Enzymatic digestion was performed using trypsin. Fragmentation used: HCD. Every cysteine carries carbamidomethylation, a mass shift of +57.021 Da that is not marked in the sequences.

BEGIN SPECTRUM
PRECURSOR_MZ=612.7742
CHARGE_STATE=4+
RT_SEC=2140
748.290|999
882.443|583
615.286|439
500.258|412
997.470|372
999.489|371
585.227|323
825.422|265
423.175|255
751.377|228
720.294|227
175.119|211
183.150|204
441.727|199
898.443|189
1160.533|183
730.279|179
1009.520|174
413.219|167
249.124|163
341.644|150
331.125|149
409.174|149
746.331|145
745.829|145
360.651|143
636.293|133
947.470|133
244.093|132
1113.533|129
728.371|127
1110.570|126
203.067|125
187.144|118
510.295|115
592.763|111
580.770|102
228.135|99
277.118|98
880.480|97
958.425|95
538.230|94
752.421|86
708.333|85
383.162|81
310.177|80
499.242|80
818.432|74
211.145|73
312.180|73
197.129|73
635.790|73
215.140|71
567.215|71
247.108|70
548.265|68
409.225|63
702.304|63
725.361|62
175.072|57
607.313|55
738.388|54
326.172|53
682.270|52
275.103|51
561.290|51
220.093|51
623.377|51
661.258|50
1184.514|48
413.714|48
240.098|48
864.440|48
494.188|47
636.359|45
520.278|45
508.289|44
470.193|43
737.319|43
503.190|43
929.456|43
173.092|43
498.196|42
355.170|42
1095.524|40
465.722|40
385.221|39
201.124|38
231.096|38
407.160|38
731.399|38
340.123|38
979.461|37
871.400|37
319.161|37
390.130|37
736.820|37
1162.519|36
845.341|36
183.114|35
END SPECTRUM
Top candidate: SSAHSDYPISDQYDGPLDSTHR
Posterior probability: 99%
Calculated mass: 2447.0626 Da; Explained intensity: 58%; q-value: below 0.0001
Annotation: 175.07 is b2; 175.12 is y1; 183.11 is int. IS-H2O; 183.15 is int. PI-CO; 201.12 is int. IS; 203.07 is int. SD; 211.15 is int. PI; 244.09 is int. DQ; 312.18 is y2; 326.17 is int. PLD; 331.13 is int. SDQ; 340.12 is int. HSD; 407.16 is int. DQY; 423.18 is b8^2+; 441.73 is y8^2+; 494.19 is int. SDQY; 499.24 is y9^2+; 500.26 is y4; 503.19 is int. HSDY; 567.22 is b6-H2O; 580.77 is y10^2+; 585.23 is b6; 615.29 is y5; 635.79 is y11-H2O^2+; 636.29 is y11-NH3^2+; 720.29 is a7; 728.37 is y6; 730.28 is b7-H2O; 736.82 is y13-H2O^2+; 737.32 is y13-NH3^2+; 745.83 is y13^2+; 746.33 is y13^2+ iso1; 748.29 is b7; 825.42 is y7; 845.34 is b8; 864.44 is y8-H2O; 882.44 is y8; 958.43 is b9; 979.46 is y9-H2O; 997.47 is y9; 1160.53 is y10